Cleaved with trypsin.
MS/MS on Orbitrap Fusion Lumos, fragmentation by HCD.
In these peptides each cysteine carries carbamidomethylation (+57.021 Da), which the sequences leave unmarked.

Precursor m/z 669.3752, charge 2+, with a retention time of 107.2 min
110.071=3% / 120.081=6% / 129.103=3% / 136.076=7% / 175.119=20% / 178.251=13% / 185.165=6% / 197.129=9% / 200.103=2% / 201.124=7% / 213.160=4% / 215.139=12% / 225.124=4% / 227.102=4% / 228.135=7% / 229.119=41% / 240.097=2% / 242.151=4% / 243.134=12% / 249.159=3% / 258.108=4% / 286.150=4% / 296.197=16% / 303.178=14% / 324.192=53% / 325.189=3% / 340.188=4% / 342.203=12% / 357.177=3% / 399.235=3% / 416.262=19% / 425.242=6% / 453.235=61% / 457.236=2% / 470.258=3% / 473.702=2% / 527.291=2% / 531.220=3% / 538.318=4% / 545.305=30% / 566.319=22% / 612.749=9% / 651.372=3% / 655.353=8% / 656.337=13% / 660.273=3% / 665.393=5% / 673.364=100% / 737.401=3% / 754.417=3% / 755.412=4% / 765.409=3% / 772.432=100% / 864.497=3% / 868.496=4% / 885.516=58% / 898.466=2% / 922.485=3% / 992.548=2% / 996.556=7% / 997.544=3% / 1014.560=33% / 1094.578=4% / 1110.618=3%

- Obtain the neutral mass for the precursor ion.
  Take the m/z, subtract 1.00728, multiply what remains by 2, and you get 1336.736 Da.

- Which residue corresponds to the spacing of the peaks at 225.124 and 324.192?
  It works out to 99.068, which fits valine (V) (residue mass 99.068).

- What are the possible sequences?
  (-17.03)-QIVELVQEIQR
Chance of being right: 99%

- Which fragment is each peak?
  [(673.36, "y(5)"), (772.43, "y(6)"), (453.24, "b(4)"), (885.52, "y(7)"), (324.19, "b(3)"), (229.12, "internal-VE"), (1014.56, "y(8)"), (545.31, "y(4)"), (566.32, "b(5)"), (175.12, "y(1)"), (416.26, "y(3)"), (296.20, "a(3)"), (303.18, "y(2)"), (656.34, "y(5)-NH3"), (215.14, "internal-EL-CO"), (243.13, "internal-EL"), (342.20, "internal-IVE"), (197.13, "a(2)"), (655.35, "y(5)-H2O"), (201.12, "internal-VE-CO"), (996.56, "y(8)-H2O"), (228.14, "internal-VQ"), (425.24, "a(4)"), (185.17, "internal-IV-CO"), (665.39, "b(6)"), (258.11, "internal-QE"), (755.41, "y(6)-NH3"), (286.15, "y(2)-NH3"), (868.50, "y(7)-NH3"), (242.15, "internal-IQ"), (225.12, "b(2)"), (213.16, "internal-IV"), (470.26, "internal-ELVQ"), (399.24, "y(3)-NH3"), (922.49, "b(8)"), (754.42, "y(6)-H2O"), (357.18, "internal-VQE"), (240.10, "internal-QE-H2O"), (527.29, "y(4)-H2O")]

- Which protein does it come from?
  Methyl-accepting chemotaxis sensory transducer (Moth_0740, Q2RKI1), residues 467 to 477; number of other genes with the same peptide: 2.